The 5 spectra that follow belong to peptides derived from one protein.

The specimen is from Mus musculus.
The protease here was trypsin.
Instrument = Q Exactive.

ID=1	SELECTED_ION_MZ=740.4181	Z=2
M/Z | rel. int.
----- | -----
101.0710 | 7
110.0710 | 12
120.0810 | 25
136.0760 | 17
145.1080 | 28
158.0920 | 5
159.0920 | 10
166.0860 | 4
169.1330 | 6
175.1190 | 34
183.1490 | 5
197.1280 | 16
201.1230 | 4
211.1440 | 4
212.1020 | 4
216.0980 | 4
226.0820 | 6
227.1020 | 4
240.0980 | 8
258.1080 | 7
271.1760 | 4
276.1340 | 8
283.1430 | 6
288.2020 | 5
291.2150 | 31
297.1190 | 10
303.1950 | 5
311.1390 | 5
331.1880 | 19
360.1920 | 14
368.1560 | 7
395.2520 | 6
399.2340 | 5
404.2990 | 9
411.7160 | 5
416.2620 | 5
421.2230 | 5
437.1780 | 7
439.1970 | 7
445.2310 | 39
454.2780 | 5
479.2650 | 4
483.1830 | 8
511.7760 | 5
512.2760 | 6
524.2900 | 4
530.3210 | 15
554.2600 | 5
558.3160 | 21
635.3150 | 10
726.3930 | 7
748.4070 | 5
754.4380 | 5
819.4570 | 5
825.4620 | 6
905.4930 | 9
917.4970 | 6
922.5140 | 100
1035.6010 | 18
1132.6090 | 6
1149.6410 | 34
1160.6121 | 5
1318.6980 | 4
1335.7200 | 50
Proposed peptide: (+144.10)-WNLPVYFQIR
Confidence in the match: 99%
Identified fragments:
* 922.5140 = y7
* 445.2310 = b2
* 1149.6410 = y9
* 175.1190 = y1
* 145.1080 = whole tag
* 120.0810 = Imm-F
* 558.3160 = b3
* 331.1880 = b1
* 1035.6010 = y8
* 136.0760 = Imm-Y
* 197.1280 = int. PV
* 530.3210 = a3
* 360.1920 = int. PVY
* 159.0920 = Imm-W
* 635.3150 = int. PVYFQ
* 905.4930 = y7-NH3
* 276.1340 = int. FQ
* 726.3930 = y5
* 439.1970 = int. YFQ
* 101.0710 = Imm-Q
* 825.4620 = y6
* 169.1330 = int. PV-CO
* 917.4970 = b6
* 1132.6090 = y9-NH3
* 283.1430 = int. YF-CO
* 399.2340 = y3-NH3
* 288.2020 = y2
* 754.4380 = b5
* 748.4070 = int. PVYFQI
* 416.2620 = y3
* 158.0920 = y1-NH3
* 311.1390 = int. YF
* 183.1490 = int. LP-CO
* 303.1950 = a1
* 271.1760 = y2-NH3
* 211.1440 = int. LP

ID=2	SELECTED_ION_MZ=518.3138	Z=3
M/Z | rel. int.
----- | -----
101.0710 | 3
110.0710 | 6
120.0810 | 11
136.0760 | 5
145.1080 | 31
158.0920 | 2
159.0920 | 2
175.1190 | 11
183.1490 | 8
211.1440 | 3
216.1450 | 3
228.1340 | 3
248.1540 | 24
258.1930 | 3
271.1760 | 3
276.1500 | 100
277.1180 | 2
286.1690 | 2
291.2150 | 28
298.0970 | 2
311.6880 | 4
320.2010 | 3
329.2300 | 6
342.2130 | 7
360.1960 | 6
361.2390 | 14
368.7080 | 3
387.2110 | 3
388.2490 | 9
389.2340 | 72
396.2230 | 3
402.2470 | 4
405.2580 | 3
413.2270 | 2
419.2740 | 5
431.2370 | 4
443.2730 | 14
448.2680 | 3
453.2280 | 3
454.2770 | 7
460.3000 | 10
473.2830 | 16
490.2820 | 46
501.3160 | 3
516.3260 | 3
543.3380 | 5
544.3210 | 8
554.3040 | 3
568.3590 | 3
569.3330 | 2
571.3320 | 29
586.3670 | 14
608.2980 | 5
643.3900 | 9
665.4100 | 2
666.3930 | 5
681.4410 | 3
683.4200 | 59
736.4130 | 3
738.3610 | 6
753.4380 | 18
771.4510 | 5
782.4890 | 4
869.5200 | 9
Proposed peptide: (+144.10)-ALNQLSVPLGQLR
Confidence in the match: 99%
Identified fragments:
* 683.4200 = y6
* 145.1080 = whole tag
* 571.3320 = b4
* 753.4380 = b6-H2O
* 473.2830 = y4
* 586.3670 = y5
* 443.2730 = b3
* 175.1190 = y1
* 869.5200 = y8
* 342.2130 = y6^2+
* 329.2300 = b2
* 771.4510 = b6
* 543.3380 = a4
* 782.4890 = y7
* 216.1450 = b1
* 396.2230 = int. PLGQ
* 554.3040 = b4-NH3
* 271.1760 = y2-NH3
* 101.0710 = Imm-Q
* 158.0920 = y1-NH3

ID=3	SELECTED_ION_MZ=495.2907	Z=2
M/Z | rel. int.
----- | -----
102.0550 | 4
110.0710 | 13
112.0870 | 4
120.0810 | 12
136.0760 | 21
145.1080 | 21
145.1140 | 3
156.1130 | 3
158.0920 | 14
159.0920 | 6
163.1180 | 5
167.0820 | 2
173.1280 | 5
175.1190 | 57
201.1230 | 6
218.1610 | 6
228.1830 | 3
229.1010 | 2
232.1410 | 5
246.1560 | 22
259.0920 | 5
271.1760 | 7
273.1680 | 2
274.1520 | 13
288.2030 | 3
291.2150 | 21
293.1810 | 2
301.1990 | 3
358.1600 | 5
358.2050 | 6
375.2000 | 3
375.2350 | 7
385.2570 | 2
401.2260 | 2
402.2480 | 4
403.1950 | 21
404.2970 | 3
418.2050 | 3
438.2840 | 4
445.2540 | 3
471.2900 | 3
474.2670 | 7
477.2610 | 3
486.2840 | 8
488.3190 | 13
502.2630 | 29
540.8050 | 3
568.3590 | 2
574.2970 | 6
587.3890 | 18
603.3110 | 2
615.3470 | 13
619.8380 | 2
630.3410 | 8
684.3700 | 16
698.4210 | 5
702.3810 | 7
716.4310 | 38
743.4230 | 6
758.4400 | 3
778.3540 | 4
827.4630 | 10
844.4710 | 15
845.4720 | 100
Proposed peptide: (+144.10)-EEVLSLR
Confidence in the match: 99%
Identified fragments:
* 175.1190 = y1
* 716.4310 = y6
* 502.2630 = b3
* 246.1560 = a1
* 145.1080 = whole tag
* 403.1950 = b2
* 587.3890 = y5
* 684.3700 = b5-H2O
* 158.0920 = y1-NH3
* 615.3470 = b4
* 274.1520 = b1
* 488.3190 = y4
* 486.2840 = precursor-H2O^2+
* 702.3810 = b5
* 375.2350 = y3
* 474.2670 = a3
* 271.1760 = y2-NH3
* 358.2050 = y3-NH3
* 201.1230 = int. LS
* 698.4210 = y6-H2O
* 173.1280 = int. LS-CO
* 112.0870 = Imm-R-NH3
* 102.0550 = Imm-E
* 288.2030 = y2
* 471.2900 = y4-NH3
* 375.2000 = a2

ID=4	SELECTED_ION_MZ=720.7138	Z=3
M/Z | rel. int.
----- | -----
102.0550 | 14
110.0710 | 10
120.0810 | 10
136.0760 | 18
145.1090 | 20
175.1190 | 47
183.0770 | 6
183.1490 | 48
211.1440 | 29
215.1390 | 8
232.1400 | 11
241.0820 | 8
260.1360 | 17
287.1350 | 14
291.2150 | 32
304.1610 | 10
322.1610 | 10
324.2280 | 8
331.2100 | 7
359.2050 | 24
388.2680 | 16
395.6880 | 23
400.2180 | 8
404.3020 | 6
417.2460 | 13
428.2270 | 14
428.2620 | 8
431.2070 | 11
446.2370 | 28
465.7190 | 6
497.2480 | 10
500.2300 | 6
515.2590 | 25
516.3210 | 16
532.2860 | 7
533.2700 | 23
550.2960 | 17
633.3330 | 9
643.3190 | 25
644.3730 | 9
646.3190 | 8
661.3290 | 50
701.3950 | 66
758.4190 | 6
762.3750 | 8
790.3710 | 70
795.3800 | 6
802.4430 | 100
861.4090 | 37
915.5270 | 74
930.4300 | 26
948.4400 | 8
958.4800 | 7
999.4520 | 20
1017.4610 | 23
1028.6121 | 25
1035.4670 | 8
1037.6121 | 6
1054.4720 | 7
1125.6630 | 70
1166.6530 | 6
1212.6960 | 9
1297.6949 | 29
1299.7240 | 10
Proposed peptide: (+144.10)-DVSSQEASSPLLTGQVLER
Confidence in the match: 99%
Identified fragments:
* 802.4430 = y7
* 915.5270 = y8
* 790.3710 = b6
* 1125.6630 = y10
* 701.3950 = y6
* 661.3290 = b5
* 183.1490 = int. PL-CO
* 175.1190 = y1
* 861.4090 = b7
* 211.1440 = int. PL
* 446.2370 = b3
* 930.4300 = b8-H2O
* 515.2590 = b4-H2O
* 1028.6121 = y9
* 643.3190 = b5-H2O
* 359.2050 = b2
* 533.2700 = b4
* 1017.4610 = b9-H2O
* 145.1090 = whole tag
* 260.1360 = b1
* 102.0550 = Imm-E
* 287.1350 = y2-NH3
* 428.2270 = b3-H2O
* 417.2460 = y3
* 232.1400 = a1
* 1299.7240 = y12
* 304.1610 = y2
* 633.3330 = a5
* 1212.6960 = y11
* 644.3730 = y5
* 1035.4670 = b9
* 762.3750 = a6
* 948.4400 = b8
* 400.2180 = y3-NH3
* 324.2280 = int. PLL
* 215.1390 = int. LT
* 331.2100 = a2

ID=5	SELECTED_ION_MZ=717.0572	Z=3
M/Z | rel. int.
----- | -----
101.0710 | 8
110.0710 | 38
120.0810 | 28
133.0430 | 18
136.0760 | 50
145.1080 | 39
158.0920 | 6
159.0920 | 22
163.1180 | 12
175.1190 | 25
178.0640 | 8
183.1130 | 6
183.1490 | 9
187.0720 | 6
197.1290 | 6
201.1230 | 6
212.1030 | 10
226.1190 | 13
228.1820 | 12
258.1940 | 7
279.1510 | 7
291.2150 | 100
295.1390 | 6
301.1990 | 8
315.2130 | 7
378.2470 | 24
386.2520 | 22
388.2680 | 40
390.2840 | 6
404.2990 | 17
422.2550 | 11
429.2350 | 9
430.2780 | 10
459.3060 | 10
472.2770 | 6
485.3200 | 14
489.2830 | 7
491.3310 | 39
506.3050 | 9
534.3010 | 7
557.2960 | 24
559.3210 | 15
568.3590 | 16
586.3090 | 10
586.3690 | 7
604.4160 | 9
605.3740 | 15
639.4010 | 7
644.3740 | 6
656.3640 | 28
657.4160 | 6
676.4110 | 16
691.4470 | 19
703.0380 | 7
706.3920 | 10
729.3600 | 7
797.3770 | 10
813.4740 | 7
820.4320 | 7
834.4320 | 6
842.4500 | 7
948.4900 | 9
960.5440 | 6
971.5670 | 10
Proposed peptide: (+144.10)-IATEFNQLQFHAVQSK(+144.10)
Confidence in the match: 99%
Identified fragments:
* 291.2150 = y1
* 145.1080 = whole tag
* 110.0710 = Imm-H
* 120.0810 = Imm-F
* 656.3640 = y10-H2O^2+
* 378.2470 = y2
* 676.4110 = y5
* 559.3210 = b4
* 605.3740 = y4
* 430.2780 = b3
* 706.3920 = b5
* 948.4900 = b7
* 506.3050 = y3
* 101.0710 = Imm-Q
* 258.1940 = b1
* 489.2830 = y3-NH3
* 820.4320 = b6
* 813.4740 = y6
* 960.5440 = y7

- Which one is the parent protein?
  Conserved oligomeric Golgi complex subunit 2 (Cog2, Q921L5).

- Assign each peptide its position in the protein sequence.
  ALNQLSVPLGQLR (84-96), EEVLSLR (97-103), DVSSQEASSPLLTGQVLER (154-172), IATEFNQLQFHAVQSK (173-188), WNLPVYFQIR (380-389).

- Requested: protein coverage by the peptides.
  65 of the 731 residues, or 9%.